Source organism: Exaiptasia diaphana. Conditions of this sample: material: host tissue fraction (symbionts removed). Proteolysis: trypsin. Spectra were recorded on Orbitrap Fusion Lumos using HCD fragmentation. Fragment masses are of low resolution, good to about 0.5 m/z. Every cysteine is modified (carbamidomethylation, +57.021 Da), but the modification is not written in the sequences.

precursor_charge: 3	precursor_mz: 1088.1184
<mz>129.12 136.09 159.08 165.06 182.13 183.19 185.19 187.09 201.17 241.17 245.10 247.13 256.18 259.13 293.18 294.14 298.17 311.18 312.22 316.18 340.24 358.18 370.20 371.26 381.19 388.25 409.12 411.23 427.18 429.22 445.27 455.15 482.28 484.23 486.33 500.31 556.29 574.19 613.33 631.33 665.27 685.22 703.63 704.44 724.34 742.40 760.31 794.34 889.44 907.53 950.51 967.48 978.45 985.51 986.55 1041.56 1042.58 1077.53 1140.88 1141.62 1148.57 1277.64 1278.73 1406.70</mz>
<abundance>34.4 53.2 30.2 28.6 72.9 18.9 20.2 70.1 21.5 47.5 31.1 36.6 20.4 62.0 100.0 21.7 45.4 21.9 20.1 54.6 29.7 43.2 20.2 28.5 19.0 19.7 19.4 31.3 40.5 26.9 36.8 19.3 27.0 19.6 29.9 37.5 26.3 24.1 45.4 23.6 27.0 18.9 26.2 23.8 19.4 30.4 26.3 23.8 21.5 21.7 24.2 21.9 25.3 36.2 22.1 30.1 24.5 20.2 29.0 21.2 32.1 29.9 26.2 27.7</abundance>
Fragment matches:
- Y immonium, 136.09
- y1, 182.13
- b2, 245.10
- y2-H2O, 293.18
- y2, 311.18
- b3-H2O, 340.24
- b3, 358.18
- b4-H2O, 411.23
- b4, 429.22
- b5-H2O, 482.28
- b5, 500.31
- b6, 613.33
- b7-H2O, 724.34
- b7, 742.40
- b9-H2O, 967.48
- b9, 985.51
- b9 isotope, 986.55
- b10, 1148.57
- b11, 1277.64
- b11 isotope, 1278.73
- b12, 1406.70
Peptide candidates: {"EDLAALEKDYEEVGVDSAEEEGEEEGEEY": "90%"}
Formula: C136H200N30O63 | Calculated monoisotopic mass: 3261.3368 Da | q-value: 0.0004 | Protein: Uncharacterized protein (A0A913YRW5) | Protein positions: 547-575 | Neutral mass: 3261.333 Da